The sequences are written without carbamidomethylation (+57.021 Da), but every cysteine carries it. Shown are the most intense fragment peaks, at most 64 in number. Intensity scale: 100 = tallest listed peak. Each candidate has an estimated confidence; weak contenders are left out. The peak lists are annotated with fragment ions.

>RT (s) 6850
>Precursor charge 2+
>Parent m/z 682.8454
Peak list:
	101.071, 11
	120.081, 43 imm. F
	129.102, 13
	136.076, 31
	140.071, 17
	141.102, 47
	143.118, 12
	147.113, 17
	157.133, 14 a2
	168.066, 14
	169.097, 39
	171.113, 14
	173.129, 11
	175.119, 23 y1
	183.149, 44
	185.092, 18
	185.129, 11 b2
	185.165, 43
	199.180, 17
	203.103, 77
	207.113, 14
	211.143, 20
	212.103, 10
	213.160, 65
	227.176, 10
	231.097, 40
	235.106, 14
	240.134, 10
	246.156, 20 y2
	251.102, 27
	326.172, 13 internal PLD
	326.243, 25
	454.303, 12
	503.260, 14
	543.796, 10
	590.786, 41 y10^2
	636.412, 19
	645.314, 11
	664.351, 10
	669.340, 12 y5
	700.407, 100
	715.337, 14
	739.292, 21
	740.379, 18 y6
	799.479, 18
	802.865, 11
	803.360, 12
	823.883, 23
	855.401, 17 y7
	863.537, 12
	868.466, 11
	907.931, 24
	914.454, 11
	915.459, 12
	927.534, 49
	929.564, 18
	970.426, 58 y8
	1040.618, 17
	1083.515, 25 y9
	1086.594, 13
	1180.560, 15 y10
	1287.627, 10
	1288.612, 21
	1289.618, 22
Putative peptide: LAPLDDAFEFAR [99%]
Modified residues: none; Formula: C63H93N15O19; Matched intensity: 21%; Cleavages seen: 8 of 11; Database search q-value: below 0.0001; Order not shown by the fragments: L1-A2, F8-F10
Likely also present: LVIIGAVPPLM(+15.99)VK (2+), giving y1 = 147.113 | b2 = 213.160 | b3 = 326.243 | y6 = 700.407 | y7 = 799.479 | y9 = 927.534 | y10 = 1040.618

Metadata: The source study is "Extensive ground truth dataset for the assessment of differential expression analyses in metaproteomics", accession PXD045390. enzyme=trypsin. Instrument: Orbitrap Exploris 480, HCD.